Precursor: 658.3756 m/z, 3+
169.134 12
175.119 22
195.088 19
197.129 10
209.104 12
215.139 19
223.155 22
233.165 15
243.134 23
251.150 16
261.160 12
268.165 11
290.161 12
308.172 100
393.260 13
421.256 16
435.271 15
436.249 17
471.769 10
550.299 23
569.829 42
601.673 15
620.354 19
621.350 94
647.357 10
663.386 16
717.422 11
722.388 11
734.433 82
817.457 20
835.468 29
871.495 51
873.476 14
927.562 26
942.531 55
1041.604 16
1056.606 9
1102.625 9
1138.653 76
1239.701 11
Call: LGHIELATPVAHIWFLR
Reliability: very strong, 99%
Could also be: nothing close
Formula: C95H145N25O21; Calculated monoisotopic mass: 1972.1047 Da; Mass error: +0.1 ppm; Intensity explained: 82%; From protein: DNA-directed RNA polymerase subunit beta' (rpoC, Q6MJ10); Measured neutral mass: 1972.105 Da; Order not fixed by the main ion series: L1-G2, A7-T8, H12-I13, F15-L16
Peaks accounted for:
| m/z | ion |
|---|---|
| 175.119 | y1 |
| 435.271 | y3 |
| 621.350 | y4 |
| 871.495 | y6 |
| 436.249 | y6²⁺ |
| 942.531 | y7 |
| 471.769 | y7²⁺ |
| 1041.604 | y8 |
| 1138.653 | y9 |
| 569.829 | y9²⁺ |
| 601.673 | y15³⁺ |
| 308.172 | b3 |
| 421.256 | b4 |
| 550.299 | b5 |
| 663.386 | b6 |
| 835.468 | b8 |
| 1102.625 | b11 |
| 647.357 | y11-NH3²⁺ |
| 290.161 | b3-H2O |
| 817.457 | b8-H2O |
| 393.260 | a4 |
| 169.134 | internal PV-CO |
| 195.088 | internal GH |
| 197.129 | internal PV |
| 209.104 | internal AH |
| 215.139 | internal IE-CO |
| 223.155 | internal HI-CO |
| 233.165 | internal FL-CO |
| 243.134 | internal IE |
| 251.150 | internal HI |
| 261.160 | internal FL |
| 268.165 | internal PVA |

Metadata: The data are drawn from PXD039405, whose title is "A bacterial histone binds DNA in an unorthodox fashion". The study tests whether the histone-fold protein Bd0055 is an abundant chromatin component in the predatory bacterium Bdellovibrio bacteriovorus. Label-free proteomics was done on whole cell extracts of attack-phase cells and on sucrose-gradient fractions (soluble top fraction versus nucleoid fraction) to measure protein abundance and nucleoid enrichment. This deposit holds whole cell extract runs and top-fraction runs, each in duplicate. Sample conditions: organism: Bdellovibrio bacteriovorus; material: cells; extract: whole cell extract; method: Q Exactive, HCD, 120 min gradient. Protein cleavage by trypsin. Fragmentation was done with HCD.